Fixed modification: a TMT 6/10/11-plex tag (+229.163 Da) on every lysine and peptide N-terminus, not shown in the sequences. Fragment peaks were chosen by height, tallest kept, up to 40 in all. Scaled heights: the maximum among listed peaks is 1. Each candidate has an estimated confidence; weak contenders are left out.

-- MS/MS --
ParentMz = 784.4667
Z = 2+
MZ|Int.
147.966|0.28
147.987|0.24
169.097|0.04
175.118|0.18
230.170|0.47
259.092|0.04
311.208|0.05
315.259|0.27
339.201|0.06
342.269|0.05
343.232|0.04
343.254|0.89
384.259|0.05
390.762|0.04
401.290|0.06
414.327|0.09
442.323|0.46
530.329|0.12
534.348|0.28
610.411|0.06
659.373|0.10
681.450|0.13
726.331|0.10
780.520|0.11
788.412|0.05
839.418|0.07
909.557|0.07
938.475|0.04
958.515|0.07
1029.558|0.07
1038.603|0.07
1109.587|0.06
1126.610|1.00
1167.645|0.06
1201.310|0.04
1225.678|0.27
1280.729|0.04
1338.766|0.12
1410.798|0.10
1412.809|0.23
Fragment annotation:
y1 175.118
y3 401.290
y4 530.329
y5 659.373
y6 788.412
y8 958.515
y9 1029.558
y10 1126.610
y11 1225.678
b1 343.254
b2 442.323
b4 610.411
b5 681.450
b6 780.520
b7 909.557
b8 1038.603
b9 1167.645
b10 1280.729
y3-NH3 384.259
y10-NH3 1109.587
a1 315.259
a2 414.327
PA internal 169.097
EE internal 259.092
VPAA internal 339.201
tag ion 230.170
Best match: LVPAAVEEELLR (confidence 99%)
Modifications: only the fixed ones
Molecular formula: C68[13C]4H123N16[15N]O21
Mass error: +0.3 ppm
Species: Canis lupus
Measured neutral mass: 1566.919 Da

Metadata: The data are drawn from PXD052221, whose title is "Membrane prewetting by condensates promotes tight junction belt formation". The sample derives from Canis lupus familiaris. Recorded for this sample: strain: MDCK-II. The peptides result from digestion with trypsin. Measurements were performed with Orbitrap Fusion Lumos as the instrument.